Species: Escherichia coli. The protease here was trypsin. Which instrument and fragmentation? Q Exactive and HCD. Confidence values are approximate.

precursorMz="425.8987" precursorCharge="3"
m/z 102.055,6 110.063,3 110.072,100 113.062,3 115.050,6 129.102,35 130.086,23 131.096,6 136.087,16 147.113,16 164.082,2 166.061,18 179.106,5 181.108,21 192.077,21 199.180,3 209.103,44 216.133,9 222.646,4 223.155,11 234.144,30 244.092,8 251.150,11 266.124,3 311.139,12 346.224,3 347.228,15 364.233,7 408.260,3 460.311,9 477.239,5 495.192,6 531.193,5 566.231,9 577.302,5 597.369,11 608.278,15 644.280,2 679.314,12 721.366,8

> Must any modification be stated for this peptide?
No modifications to list.

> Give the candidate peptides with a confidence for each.
* AHGGENIHIISK [very high, 99%]

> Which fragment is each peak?
ion	m/z
immonium E	102.06
immonium H	110.07
GG internal	115.05
y1-H2O	129.10
y1-NH3	130.09
y1	147.11
a2	181.11
b2	209.10
y2-H2O	216.13
IH-CO internal	223.16
y2	234.14
EN internal	244.09
IH internal	251.15
b3	266.12
y3	347.23
IHI internal	364.23
y4	460.31
b6	566.23
y5	597.37
b7	679.31

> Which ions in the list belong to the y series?
y1, y2, y3, y4 and y5.

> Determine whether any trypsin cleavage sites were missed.
The peptide contains none.